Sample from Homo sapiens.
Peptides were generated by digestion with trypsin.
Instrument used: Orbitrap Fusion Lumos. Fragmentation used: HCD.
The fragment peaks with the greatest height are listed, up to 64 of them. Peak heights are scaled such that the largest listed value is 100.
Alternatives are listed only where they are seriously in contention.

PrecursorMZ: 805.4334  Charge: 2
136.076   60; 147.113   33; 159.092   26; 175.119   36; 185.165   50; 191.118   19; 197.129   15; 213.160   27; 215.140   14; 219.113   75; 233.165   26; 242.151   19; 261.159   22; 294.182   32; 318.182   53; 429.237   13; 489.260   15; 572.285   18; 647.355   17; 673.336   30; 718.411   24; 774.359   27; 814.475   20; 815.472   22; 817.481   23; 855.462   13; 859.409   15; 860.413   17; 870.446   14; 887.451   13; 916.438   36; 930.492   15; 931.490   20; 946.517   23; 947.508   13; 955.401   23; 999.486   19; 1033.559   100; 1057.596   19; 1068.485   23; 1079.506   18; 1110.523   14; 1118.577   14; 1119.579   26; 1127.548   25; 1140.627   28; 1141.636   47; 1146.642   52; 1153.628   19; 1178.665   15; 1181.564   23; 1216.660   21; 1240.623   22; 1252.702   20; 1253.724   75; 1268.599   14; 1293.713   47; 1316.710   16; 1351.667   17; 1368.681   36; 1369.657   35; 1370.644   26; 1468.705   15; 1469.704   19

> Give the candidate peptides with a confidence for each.
KIQLQEDINAYFK, firm

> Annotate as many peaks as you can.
[(147.113, "y1"), (294.182, "y2"), (870.446, "y7"), (999.486, "y8"), (1127.548, "y9"), (1240.623, "y10"), (1368.681, "y11"), (855.462, "b7"), (1153.628, "b10"), (1316.710, "b11"), (1110.523, "y9-NH3"), (1351.667, "y11-NH3"), (136.076, "Imm-Y")]